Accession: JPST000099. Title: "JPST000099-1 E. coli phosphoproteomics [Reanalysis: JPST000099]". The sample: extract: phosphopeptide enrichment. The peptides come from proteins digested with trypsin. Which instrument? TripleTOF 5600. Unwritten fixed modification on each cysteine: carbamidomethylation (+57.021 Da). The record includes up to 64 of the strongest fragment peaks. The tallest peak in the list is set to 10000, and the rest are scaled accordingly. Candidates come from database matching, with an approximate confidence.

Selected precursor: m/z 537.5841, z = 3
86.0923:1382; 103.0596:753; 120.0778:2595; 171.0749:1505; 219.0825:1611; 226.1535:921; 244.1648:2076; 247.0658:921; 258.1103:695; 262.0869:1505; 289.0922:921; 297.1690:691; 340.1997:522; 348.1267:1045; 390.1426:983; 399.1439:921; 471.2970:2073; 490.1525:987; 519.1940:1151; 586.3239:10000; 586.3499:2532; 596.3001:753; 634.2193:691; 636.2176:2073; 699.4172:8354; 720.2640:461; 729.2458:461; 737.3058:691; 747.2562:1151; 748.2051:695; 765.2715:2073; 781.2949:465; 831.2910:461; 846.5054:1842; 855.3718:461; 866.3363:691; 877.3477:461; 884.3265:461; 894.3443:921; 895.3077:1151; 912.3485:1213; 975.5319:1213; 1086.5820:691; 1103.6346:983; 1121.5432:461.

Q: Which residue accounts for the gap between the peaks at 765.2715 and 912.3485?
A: Observed difference: 147.0770. Matching residue: phenylalanine (F). Residue mass: 147.0684.

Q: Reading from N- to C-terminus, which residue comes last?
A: K = lysine.

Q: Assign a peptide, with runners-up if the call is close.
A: DMTCQEFIDLNPK [firm]

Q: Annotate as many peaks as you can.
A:
y2	244.1648
y4	471.2970
y5	586.3239
y6	699.4172
y8	975.5319
b3	348.1267
b5	636.2176
b6	765.2715
b7	912.3485
y3-H2O	340.1997
b4-H2O	490.1525
b6-H2O	747.2562
b7-NH3	895.3077
a2	219.0825
internal QE	258.1103
internal TC	262.0869
internal TCQE	519.1940

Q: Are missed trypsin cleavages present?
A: It has none.